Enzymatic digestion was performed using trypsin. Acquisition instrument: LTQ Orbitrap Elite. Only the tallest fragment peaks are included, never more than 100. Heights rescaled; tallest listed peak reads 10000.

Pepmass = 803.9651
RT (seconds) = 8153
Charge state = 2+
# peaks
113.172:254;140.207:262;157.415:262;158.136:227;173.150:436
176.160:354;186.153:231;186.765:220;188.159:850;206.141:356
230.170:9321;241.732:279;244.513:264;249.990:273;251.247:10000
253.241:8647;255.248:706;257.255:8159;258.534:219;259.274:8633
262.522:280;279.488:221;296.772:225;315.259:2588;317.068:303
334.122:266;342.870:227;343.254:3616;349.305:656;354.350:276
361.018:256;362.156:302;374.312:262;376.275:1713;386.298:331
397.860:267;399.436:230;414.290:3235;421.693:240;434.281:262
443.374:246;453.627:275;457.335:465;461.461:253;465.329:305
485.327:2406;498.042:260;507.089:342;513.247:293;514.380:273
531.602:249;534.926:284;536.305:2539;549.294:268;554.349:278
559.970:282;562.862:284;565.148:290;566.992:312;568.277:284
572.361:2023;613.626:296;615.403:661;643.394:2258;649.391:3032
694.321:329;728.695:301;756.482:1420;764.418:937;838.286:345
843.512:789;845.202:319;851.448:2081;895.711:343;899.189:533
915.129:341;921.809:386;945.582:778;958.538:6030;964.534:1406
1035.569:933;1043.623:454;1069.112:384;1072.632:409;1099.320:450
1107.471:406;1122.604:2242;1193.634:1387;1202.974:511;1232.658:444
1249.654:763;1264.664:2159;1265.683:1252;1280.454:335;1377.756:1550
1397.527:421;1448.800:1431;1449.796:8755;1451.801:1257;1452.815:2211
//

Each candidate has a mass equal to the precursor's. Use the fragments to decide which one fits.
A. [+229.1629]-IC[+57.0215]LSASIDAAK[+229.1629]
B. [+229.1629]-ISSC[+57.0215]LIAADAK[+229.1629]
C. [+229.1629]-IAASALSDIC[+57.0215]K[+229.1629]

C, which is [+229.1629]-IAASALSDIC[+57.0215]K[+229.1629].

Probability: 0.99
Peak assignments:
376.275,y1
536.305,y2
649.391,y3
764.418,y4
851.448,y5
964.534,y6
1035.569,y7
1122.604,y8
1193.634,y9
1264.664,y10
343.254,b1
414.290,b2
485.327,b3
572.361,b4
643.394,b5
756.482,b6
843.512,b7
958.538,b8
554.349,b4-H2O
315.259,a1
386.298,a2
457.335,a3
615.403,a5
230.170,intact tag